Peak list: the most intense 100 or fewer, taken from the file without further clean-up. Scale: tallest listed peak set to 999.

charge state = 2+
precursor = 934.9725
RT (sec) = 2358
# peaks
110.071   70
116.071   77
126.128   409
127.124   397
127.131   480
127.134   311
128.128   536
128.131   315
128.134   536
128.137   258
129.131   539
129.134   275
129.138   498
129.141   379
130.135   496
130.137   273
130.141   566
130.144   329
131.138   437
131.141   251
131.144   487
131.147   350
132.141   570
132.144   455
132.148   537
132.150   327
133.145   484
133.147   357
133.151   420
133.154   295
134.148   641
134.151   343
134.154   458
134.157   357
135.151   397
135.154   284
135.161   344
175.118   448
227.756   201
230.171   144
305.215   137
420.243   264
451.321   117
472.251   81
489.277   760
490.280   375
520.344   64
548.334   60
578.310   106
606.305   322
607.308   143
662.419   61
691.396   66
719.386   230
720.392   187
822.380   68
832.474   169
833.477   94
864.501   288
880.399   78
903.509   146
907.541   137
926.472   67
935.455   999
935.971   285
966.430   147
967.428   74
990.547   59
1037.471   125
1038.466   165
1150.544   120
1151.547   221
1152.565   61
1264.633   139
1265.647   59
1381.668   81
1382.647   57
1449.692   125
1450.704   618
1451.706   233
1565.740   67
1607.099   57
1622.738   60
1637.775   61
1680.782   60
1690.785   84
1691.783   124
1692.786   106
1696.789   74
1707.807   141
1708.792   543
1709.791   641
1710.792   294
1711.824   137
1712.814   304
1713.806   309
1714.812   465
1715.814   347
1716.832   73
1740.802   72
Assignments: 126.128 = reporter; 127.124 = reporter; 127.131 = reporter; 127.134 = reporter; 128.128 = reporter; 128.131 = reporter; 128.134 = reporter; 128.137 = reporter; 129.131 = reporter; 129.134 = reporter; 129.138 = reporter; 129.141 = reporter; 130.135 = reporter; 130.137 = reporter; 130.141 = reporter; 130.144 = reporter; 131.138 = reporter; 131.141 = reporter; 131.144 = reporter; 131.147 = reporter; 132.141 = reporter; 132.144 = reporter; 132.148 = reporter; 132.150 = reporter; 133.145 = reporter; 133.147 = reporter; 133.151 = reporter; 133.154 = reporter; 134.148 = reporter; 134.151 = reporter; 134.154 = reporter; 134.157 = reporter; 135.151 = reporter; 135.154 = reporter; 135.161 = reporter; 175.118 = y_1; 305.215 = whole tag; 420.243 = b_1; 472.251 = y_4-17; 489.277 = y_4; 490.280 = y_4 isotope; 578.310 = a_3; 606.305 = b_3; 607.308 = b_3 isotope; 691.396 = a_4; 719.386 = b_4; 720.392 = b_4 isotope; 822.380 = y_7; 832.474 = b_5; 833.477 = b_5 isotope; 903.509 = b_6; 926.472 = prec-17^2; 966.430 = y_9; 967.428 = y_9 isotope; 990.547 = b_7; 1037.471 = y_10; 1150.544 = y_11; 1449.692 = y_14
Assignment: [TMTpro]-DGEILASGSMDNTVR (firm)
Formula: C70[13C]7H130N20[15N]2O29S | Calculated monoisotopic mass: 1867.9270 Da | Precursor error: +1.8 ppm | Matched intensity: 69% | Bond coverage: 9 of 14 | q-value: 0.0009 | Neutral mass: 1867.930 Da

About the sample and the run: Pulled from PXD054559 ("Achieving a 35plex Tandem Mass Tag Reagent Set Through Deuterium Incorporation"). Derived from Homo sapiens. The peptides come from proteins digested with trypsin. Fragmented by HCD.